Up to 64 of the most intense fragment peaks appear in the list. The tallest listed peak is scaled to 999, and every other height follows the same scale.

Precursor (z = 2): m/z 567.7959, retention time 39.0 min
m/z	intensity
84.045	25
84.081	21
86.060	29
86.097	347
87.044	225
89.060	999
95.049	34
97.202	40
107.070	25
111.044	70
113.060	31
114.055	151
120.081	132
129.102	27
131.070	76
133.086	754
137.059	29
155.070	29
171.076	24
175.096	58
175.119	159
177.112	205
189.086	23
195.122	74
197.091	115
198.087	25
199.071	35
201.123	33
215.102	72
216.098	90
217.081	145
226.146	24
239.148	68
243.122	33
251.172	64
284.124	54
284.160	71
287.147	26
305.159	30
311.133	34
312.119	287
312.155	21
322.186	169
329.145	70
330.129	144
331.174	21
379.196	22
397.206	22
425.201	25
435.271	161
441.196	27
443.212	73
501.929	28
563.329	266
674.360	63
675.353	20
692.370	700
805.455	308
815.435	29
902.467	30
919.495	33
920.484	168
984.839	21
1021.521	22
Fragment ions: {"175.119": "y1 +R", "322.186": "y2 +F", "435.271": "y3 +I", "563.329": "y4 +Q", "692.370": "y5 +E", "805.455": "y6 +I", "919.495": "y7 +N", "216.098": "b2 +(carb)-AT", "305.159": "y2-NH3", "674.360": "y5-H2O", "902.467": "y7-NH3", "198.087": "b2-H2O", "84.045": "E-H2O immonium", "86.097": "L/I immonium", "120.081": "F immonium"}
Sequence: (carb)-ATNIEQIFR (90%)
Modifications: carbamylation on the N-terminus | Formula: C49H79N15O16 | Precursor mass error: -5.0 ppm | Backbone bonds with an ion: 7 of 8 | Species: Homo sapiens | Measured neutral mass: 1133.577 Da

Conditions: Organism of origin: Homo sapiens. Enzyme used for proteolysis: trypsin. Fragmented by HCD.